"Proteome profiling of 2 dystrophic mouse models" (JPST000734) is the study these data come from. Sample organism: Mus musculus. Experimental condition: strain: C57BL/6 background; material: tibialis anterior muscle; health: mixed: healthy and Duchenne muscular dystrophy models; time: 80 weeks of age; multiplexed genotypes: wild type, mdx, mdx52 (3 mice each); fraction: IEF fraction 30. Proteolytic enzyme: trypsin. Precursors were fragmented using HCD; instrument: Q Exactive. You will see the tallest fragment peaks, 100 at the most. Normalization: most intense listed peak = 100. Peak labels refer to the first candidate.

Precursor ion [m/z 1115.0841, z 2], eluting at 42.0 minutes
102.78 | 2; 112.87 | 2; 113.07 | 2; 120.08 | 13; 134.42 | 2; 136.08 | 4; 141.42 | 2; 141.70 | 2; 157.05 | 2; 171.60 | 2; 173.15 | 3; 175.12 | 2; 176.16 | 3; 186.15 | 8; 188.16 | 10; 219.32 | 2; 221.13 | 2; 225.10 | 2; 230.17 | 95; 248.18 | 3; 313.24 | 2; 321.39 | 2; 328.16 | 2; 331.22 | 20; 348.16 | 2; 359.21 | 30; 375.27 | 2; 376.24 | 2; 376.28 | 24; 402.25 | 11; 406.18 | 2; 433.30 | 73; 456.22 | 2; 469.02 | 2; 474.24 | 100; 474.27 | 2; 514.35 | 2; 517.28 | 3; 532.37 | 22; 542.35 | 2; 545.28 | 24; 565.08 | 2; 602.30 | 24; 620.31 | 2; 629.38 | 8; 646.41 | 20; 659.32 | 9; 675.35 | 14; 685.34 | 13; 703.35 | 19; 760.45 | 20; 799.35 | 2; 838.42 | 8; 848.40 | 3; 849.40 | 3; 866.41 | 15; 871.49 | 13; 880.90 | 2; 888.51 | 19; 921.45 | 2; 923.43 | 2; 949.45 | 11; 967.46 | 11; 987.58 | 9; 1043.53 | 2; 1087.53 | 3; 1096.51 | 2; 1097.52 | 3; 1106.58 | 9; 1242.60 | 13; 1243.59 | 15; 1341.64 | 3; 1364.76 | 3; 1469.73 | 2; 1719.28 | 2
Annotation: 120.08: immonium F, 136.08: immonium Y, 230.17: tag ion, 328.16: internal NNV, 331.22: a_1, 359.21: b_1, 376.28: y_1, 433.30: y_2, 456.22: internal VQNN, 474.24: b_2, 514.35: y_3-H2O, 517.28: a_3, 532.37: y_3, 545.28: b_3, 602.30: b_4, 629.38: y_4-NH3, 646.41: y_4, 675.35: a_5, 685.34: b_5-H2O, 703.35: b_5, 760.45: y_5, 838.42: a_6, 848.40: b_6-H2O, 849.40: b_6-H2O 13C, 866.41: b_6, 871.49: y_6-NH3, 888.51: y_6, 949.45: b_7-H2O, 967.46: b_7, 987.58: y_7, 1096.51: b_8-H2O, 1097.52: b_8-H2O 13C, 1106.58: p-NH3++, 1242.60: b_9, 1341.64: b_10, 1469.73: b_11
Rank 1: [TMT6plex]-EDAGTYTFQVQNNVGK[TMT6plex]
ID confidence: very high
PTMs: a TMT 6/10/11-plex tag on the N-terminus and a TMT 6/10/11-plex tag on K16 | Formula: C92[13C]8H155N23[15N]2O32 | Theoretical neutral mass: 2228.1479 Da | Mass error: +2.6 ppm | Backbone bonds with an ion: 14 of 15 | Source protein: Titin (Ttn, A2ASS6) | Organism: Mus musculus